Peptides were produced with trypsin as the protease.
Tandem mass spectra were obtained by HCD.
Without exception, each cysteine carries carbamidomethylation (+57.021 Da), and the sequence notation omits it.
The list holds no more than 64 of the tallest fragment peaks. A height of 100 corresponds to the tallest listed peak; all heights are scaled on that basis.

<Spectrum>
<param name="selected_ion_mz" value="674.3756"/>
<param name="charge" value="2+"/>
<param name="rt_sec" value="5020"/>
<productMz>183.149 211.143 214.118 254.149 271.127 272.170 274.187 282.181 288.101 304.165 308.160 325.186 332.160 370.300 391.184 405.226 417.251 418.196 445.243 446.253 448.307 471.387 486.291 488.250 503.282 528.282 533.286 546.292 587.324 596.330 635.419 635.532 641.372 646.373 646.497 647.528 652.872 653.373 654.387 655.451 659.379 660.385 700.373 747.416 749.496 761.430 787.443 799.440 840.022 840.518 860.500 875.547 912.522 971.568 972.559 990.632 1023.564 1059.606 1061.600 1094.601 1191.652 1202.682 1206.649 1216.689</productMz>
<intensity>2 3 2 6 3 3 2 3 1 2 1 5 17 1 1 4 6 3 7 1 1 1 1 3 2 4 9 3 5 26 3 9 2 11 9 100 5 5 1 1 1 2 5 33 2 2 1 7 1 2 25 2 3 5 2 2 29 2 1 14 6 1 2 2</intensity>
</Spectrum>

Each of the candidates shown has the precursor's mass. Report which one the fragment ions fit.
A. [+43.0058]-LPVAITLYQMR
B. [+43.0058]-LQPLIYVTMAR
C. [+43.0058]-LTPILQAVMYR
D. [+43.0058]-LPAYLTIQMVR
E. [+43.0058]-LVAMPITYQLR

Choice D, [+43.0058]-LPAYLTIQMVR. Matched fragment ions of the b and y series: 4 for A, 3 for B, 2 for C, 13 for D and 2 for E.

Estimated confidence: 99%
Matched peaks: y6 747.416, y8 1023.564, y10 2+ 596.330, y7 860.500, int PAY 332.160, y9 1094.601, y5 646.373, y4 533.286, int PAYL 445.243, y10 1191.652, b2 254.149, b3 325.186, y10-H2O 2+ 587.324, y3 405.226, b4 488.250, int PAYLT 546.292, y2 274.187, y8-H2O 2+ 503.282, int PAYLTI 659.379